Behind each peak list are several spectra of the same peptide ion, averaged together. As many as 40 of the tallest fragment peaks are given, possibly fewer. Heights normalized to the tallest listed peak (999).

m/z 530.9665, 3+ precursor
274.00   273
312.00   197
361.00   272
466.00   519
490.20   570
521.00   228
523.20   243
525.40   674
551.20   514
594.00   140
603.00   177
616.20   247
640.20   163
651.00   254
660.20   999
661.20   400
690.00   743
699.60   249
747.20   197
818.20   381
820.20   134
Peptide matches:
#1 VIVYGGTGALGLESVR | 99%
PTMs: none | Molecular formula: C71H119N19O22 | Calculated mass: 1589.8777 Da | Matched intensity: 78% | Backbone bonds with an ion: 9 of 15 | Residues the ladder does not order: V1-I2, Y4-G8, V15-R16
Peak identities:
mz,ion
274.00,y2
312.00,b3
361.00,y3
466.00,b10++
490.20,y4
551.20,b12++
603.00,y5
616.20,b13++
640.20,y13++
660.20,y6
661.20,y6 isotope
690.00,y14++
699.60,b15-H2O++
747.20,b8
818.20,b9

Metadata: The origin of the sample is Danio rerio. Precursors were fragmented using CID. Expect fragment mass errors of up to 0.5 m/z.